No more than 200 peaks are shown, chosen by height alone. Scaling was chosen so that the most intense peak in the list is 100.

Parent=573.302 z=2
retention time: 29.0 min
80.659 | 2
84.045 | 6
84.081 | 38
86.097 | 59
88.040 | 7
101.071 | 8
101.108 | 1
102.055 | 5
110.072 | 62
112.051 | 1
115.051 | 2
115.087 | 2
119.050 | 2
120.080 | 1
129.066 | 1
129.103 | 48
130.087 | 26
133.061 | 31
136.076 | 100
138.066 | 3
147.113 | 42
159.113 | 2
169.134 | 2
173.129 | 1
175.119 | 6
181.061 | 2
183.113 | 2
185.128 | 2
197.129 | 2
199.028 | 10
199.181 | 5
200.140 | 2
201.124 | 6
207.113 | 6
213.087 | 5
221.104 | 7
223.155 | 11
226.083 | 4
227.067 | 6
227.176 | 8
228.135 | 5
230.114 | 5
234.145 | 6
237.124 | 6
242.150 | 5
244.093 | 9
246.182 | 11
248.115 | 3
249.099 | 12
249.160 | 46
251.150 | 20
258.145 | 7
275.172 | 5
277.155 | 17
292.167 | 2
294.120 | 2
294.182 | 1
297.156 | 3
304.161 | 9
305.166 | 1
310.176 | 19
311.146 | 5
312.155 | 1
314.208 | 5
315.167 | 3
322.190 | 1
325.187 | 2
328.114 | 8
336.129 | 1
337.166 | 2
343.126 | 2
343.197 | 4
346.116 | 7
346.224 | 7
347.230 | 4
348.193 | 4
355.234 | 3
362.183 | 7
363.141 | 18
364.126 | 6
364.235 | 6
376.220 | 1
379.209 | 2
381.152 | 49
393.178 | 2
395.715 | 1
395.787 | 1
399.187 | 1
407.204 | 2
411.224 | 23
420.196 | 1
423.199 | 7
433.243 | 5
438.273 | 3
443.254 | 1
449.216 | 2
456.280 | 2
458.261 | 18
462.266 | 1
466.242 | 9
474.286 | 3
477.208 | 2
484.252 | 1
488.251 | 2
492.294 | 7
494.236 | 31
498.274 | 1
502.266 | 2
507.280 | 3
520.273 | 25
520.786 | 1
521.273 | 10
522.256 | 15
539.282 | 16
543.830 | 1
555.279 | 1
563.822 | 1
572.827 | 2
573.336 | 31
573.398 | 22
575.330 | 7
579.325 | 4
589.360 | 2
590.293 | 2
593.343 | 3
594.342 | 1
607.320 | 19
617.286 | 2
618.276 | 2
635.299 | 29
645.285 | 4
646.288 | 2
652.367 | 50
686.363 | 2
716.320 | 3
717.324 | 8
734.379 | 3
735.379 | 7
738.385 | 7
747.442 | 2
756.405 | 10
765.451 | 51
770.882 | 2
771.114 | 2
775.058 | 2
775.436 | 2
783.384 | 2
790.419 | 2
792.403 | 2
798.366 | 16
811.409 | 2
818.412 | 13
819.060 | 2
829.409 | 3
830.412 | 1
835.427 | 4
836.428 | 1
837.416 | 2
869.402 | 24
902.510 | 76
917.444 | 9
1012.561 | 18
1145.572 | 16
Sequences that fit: {"DQHLIQTYK": "high"}
Molecular formula: C51H80N14O16 | Backbone bonds with an ion: 7 of 8 | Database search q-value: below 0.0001 | Protein match: Dipeptidase (TPHV1_60001, A0A0B7GWY2) | Protein positions: 130-138 | Measured neutral mass: 1144.589 Da | Stretches of unproven order: D1-Q2
Fragment annotation: 84.045 (immonium Q-NH3), 84.081 (immonium K-NH3), 86.097 (immonium L/I), 88.040 (a1), 101.071 (immonium Q), 101.108 (immonium K), 110.072 (immonium H), 129.103 (y1-H2O), 130.087 (y1-NH3), 136.076 (immonium Y), 147.113 (y1), 199.181 (int LI-CO), 223.155 (int HL-CO), 226.083 (b2-H2O), 227.067 (b2-NH3), 227.176 (int LI), 230.114 (int QT), 242.150 (int IQ), 244.093 (b2), 251.150 (int HL), 292.167 (y2-H2O), 304.161 (b5++), 310.176 (y2), 325.187 (int IQT-H2O), 343.197 (int IQT), 355.234 (int LIQ), 363.141 (b3-H2O), 364.126 (b3-NH3), 364.235 (int HLI), 379.209 (int QHL), 381.152 (b3), 393.178 (int QTY), 411.224 (y3), 456.280 (int LIQT), 466.242 (a4), 477.208 (b4-NH3), 492.294 (int QHLI), 494.236 (b4), 507.280 (y8-NH3++), 521.273 (y4-H2O), 522.256 (y4-NH3), 539.282 (y4), 579.325 (a5), 590.293 (b5-NH3), 607.320 (b5), 652.367 (y5), 735.379 (b6), 747.442 (y6-H2O), 765.451 (y6), 818.412 (b7-H2O), 902.510 (y7), 1012.561 (y8-H2O)

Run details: The sample was digested using trypsin. Mass spectrometer: Q Exactive.